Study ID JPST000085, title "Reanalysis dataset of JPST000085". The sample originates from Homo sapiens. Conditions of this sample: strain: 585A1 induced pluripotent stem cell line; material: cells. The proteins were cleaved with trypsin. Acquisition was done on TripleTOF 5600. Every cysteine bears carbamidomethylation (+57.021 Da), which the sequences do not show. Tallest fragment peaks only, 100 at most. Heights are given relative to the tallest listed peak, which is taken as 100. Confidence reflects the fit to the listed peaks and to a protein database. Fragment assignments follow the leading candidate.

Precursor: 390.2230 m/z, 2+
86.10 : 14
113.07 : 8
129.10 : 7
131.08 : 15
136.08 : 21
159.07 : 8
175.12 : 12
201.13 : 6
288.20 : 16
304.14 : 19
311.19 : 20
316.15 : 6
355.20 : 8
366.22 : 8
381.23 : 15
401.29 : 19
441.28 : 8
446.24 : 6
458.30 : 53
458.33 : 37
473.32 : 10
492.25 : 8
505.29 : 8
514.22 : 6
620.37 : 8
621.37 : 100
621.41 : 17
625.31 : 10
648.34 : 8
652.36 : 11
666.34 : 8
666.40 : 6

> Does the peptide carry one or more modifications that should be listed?
No, nothing to report.

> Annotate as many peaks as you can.
y1 (175.12), y2 (288.20), y3 (401.29), y4 (458.30), y5 (621.37), y5²⁺ (311.19), b5 (492.25), y4-NH3 (441.28), a2 (131.08), prec-H2O²⁺ (381.23), imm(Y) (136.08)

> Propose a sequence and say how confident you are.
* GTYGLLR: 99%

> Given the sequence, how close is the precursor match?
The expected m/z is 390.2241, making the error -2.9 ppm.

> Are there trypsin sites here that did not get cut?
None were missed.